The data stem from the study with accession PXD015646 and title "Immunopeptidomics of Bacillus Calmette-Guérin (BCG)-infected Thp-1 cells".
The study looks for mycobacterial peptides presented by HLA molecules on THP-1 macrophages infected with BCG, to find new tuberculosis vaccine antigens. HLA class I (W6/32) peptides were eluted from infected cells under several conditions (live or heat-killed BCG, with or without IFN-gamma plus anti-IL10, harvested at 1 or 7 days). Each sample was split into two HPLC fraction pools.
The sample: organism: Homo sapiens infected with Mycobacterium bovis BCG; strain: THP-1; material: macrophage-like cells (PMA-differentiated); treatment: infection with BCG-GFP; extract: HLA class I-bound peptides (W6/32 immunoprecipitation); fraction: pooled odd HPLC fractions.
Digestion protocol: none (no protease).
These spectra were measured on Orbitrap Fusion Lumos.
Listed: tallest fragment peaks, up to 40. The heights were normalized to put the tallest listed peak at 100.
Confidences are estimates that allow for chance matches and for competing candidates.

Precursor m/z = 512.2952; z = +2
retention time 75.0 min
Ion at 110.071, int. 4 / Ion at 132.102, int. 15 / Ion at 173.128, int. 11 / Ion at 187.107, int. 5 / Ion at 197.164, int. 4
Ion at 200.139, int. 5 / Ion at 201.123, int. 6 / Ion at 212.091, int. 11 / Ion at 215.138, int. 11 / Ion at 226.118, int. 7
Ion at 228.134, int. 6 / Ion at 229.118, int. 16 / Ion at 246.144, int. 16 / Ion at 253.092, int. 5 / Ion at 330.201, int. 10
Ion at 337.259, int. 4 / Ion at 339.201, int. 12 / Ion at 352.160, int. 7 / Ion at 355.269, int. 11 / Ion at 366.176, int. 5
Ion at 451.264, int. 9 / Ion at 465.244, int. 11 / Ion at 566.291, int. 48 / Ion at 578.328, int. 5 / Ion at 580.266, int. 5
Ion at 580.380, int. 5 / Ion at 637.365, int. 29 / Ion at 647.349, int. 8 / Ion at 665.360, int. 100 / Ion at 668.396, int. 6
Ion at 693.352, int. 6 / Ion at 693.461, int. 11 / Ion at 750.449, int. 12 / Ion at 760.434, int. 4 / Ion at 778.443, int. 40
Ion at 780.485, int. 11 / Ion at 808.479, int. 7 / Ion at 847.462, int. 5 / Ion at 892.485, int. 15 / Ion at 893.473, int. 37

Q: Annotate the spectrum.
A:
132.102	y1
246.144	y2
201.123	b2
451.264	b4
566.291	b5
665.360	b6
778.443	b7
892.485	b8
228.134	y2-18
229.118	y2-17
693.352	y6-17
647.349	b6-18
760.434	b7-18
173.128	a2
637.365	a6
750.449	a7
253.092	internal HD
352.160	internal HDV
366.176	internal IHD
465.244	internal IHDV
110.071	imm(H)

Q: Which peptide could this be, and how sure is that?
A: SLIHDVINL [confident, 99%]
Another precursor seems to contribute: KLIPQLPTL (2+, m/z 511.83): y3 330.201, b3 355.269, b5 580.380, y6 668.396, b6 693.461